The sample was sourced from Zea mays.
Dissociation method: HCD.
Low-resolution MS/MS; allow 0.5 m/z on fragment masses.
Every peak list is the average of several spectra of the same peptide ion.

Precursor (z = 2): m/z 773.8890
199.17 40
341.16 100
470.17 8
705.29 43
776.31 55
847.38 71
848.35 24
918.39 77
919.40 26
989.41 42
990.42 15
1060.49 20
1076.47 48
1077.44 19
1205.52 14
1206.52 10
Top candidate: ILDESAAAASSEIGGR
Assignment confidence: 90%
Alternative assignments: none
Modifications: none | Formula: C63H107N19O26 | Monoisotopic mass: 1545.7635 Da | Share of listed intensity explained: 79% | Backbone bonds with an ion: 7 of 15 | Residues whose order the peaks leave open: I1-D3, S10-R16
Fragment assignments: [(705.29, "y7"), (776.31, "y8"), (847.38, "y9"), (918.39, "y10"), (989.41, "y11"), (1076.47, "y12"), (1205.52, "y13"), (199.17, "a2"), (848.35, "y9+i"), (919.40, "y10+i"), (990.42, "y11+i"), (1077.44, "y12+i"), (1206.52, "y13+i")]